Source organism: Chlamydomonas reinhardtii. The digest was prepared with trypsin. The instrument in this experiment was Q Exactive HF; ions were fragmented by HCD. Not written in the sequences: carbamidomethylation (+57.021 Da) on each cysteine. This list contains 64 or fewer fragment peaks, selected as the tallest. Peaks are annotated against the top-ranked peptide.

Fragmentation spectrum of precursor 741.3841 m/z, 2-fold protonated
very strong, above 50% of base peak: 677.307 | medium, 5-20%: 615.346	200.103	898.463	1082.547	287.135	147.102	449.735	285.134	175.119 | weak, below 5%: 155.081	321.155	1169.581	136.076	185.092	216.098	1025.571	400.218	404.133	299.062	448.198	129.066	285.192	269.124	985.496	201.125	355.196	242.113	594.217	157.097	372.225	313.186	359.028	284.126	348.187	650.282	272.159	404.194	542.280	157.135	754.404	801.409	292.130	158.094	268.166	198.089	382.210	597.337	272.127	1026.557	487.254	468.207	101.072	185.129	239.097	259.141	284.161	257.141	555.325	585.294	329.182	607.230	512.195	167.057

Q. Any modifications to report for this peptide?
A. Nope.

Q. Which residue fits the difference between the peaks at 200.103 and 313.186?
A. The interval measures 113.083 and matches leucine or isoleucine (L/I), residue mass 113.084.

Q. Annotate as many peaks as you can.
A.
- 348.187: y4
- 615.346: y7
- 801.409: y9
- 898.463: y10
- 449.735: y10++
- 985.496: y11
- 1082.547: y12
- 1169.581: y13
- 585.294: y13++
- 129.066: b2
- 200.103: b3
- 313.186: b4
- 400.218: b5
- 597.337: y7-H2O
- 382.210: b5-H2O
- 101.072: a2
- 285.192: a4
- 372.225: a5
- 242.113: SPG internal
- 268.166: PGL internal
- 272.159: ALS internal
- 284.126: PGE internal
- 468.207: PSPGE internal

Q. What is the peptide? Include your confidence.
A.
1. GAALSPSPGEPGLGSGK: confident

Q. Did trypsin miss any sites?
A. No missed sites.

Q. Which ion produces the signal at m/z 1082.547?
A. The ion y12 accounts for m/z 1082.547: the last 12 residues (PSPGEPGLGSGK), charge 1+.

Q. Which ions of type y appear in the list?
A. y4, y7, y9, y10, y11, y12 and y13.